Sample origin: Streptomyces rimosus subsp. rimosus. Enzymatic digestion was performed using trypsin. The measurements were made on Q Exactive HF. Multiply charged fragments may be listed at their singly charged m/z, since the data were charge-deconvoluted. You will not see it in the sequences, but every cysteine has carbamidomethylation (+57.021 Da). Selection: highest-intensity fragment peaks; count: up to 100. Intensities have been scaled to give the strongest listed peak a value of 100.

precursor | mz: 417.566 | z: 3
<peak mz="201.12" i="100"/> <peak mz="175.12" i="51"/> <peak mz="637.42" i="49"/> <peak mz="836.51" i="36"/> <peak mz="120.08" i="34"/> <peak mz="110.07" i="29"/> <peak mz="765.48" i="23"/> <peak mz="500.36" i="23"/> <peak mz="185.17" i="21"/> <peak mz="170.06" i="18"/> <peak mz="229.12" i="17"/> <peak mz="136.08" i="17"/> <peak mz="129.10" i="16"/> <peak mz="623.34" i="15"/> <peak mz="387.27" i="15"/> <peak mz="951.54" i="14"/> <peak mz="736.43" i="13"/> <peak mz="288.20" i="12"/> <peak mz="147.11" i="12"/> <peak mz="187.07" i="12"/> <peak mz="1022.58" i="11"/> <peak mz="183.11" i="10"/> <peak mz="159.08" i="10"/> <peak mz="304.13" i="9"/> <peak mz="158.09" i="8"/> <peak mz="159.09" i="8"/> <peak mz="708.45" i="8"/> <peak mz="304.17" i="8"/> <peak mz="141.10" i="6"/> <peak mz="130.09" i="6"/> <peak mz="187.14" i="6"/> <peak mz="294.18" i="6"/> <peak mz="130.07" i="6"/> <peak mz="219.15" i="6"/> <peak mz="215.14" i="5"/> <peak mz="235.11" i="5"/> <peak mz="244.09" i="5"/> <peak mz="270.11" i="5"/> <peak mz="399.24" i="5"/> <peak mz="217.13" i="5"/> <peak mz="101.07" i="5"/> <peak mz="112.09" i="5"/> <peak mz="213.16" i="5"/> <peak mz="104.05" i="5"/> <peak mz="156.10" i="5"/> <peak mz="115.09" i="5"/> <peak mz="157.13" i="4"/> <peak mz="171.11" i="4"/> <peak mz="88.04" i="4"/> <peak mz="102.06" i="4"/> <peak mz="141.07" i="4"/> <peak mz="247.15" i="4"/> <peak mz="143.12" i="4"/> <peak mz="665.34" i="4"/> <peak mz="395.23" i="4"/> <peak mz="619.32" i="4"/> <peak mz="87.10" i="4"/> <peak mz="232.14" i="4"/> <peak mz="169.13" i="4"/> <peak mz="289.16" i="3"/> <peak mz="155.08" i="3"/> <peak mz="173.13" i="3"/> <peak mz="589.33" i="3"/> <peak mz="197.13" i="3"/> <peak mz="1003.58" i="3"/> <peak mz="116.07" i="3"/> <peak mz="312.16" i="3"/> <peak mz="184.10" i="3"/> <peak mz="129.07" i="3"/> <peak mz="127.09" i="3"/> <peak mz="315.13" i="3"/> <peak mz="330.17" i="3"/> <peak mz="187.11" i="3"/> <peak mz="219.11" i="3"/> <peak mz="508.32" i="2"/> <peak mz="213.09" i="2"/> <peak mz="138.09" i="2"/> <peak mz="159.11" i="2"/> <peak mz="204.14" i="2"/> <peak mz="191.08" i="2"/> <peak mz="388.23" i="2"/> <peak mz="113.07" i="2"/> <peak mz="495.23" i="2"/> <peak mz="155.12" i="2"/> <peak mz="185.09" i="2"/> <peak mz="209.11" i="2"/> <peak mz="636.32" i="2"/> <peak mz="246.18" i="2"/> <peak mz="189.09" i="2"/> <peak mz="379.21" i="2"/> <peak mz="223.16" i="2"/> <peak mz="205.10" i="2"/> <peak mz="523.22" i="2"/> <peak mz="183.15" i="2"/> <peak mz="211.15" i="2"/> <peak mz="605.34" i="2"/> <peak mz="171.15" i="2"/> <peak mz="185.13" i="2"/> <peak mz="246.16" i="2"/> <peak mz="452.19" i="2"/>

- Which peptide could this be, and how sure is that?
  1. DLADAGAHLVLR | confident, 99%

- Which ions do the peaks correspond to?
  88.04 = a1; 101.07 = internal AG-CO; 110.07 = immonium H; 112.09 = immonium R-NH3; 129.07 = internal AG; 157.13 = internal LA-CO; 158.09 = y1-NH3; 159.08 = internal AD-CO; 175.12 = y1; 185.13 = internal LA; 185.17 = internal LV-CO; 187.07 = internal AD; 201.12 = a2; 209.11 = internal AH; 213.16 = internal LV; 229.12 = b2; 244.09 = internal DAG; 288.20 = y2; 315.13 = internal ADAG; 379.21 = internal GAHL; 387.27 = y3; 500.36 = y4; 637.42 = y5; 708.45 = y6; 765.48 = y7; 836.51 = y8; 951.54 = y9; 1022.58 = y10